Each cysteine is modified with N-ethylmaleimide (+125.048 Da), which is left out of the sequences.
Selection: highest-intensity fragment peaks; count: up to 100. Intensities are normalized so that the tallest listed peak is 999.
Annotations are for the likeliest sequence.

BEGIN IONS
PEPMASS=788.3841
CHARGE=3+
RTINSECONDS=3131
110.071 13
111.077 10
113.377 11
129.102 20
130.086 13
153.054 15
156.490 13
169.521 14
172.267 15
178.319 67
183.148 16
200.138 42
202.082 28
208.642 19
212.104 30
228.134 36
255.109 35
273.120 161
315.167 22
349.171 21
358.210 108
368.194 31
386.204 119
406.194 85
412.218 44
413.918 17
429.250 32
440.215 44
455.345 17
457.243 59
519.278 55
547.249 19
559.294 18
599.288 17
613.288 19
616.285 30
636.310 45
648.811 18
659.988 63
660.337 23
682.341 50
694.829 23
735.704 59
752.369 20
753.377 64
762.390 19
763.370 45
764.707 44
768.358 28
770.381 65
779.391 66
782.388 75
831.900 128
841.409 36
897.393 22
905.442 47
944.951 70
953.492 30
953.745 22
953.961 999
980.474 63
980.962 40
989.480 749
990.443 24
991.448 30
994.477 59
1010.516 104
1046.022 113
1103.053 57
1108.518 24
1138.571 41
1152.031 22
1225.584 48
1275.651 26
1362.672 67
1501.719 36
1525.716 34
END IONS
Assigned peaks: 349.171 is y3 | 406.194 is y4 | 519.278 is y5 | 682.341 is y6 | 753.377 is y7 | 953.492 is y9 | 1010.516 is y10 | 1138.571 is y11 | 1275.651 is y12 | 1362.672 is y13 | 1525.716 is y14 | 763.370 is y14++ | 831.900 is y15++ | 905.442 is y16++ | 953.961 is y17++ | 989.480 is y18++ | 1046.022 is y19++ | 1103.053 is y20++ | 764.707 is y21+++ | 273.120 is b3 | 386.204 is b4 | 457.243 is b5 | 1225.584 is b11 | 613.288 is b11++ | 841.409 is b16++ | 129.102 is y1-H2O | 130.086 is y1-NH3 | 944.951 is y17-H2O++ | 980.474 is y18-H2O++ | 980.962 is y18-NH3++ | 255.109 is b3-H2O | 368.194 is b4-H2O | 440.215 is b5-NH3 | 358.210 is a4 | 429.250 is a5 | 782.388 is parent-H2O+++ | 200.138 is int NI-CO | 202.082 is int SN | 228.134 is int NI | 315.167 is int SNI | 110.071 is imm. H
Sequence: ASNIAPFHYSHQGSLAYIGSDK
Estimated confidence: 0.99
Modifications: none | Theoretical neutral mass: 2362.1342 Da | Mass error: -1.6 ppm | Matched intensity: 79% | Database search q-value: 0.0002 | Precursor neutral mass: 2362.130 Da

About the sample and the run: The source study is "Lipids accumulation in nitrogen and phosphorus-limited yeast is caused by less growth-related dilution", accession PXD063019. Species in the dataset: Yarrowia lipolytica and Rhodotorula toruloides. The sample: strain: IFO0880; material: cells; method: label-free data-dependent acquisition, Orbitrap Fusion Lumos. Protein cleavage by trypsin. Ion dissociation was performed by HCD.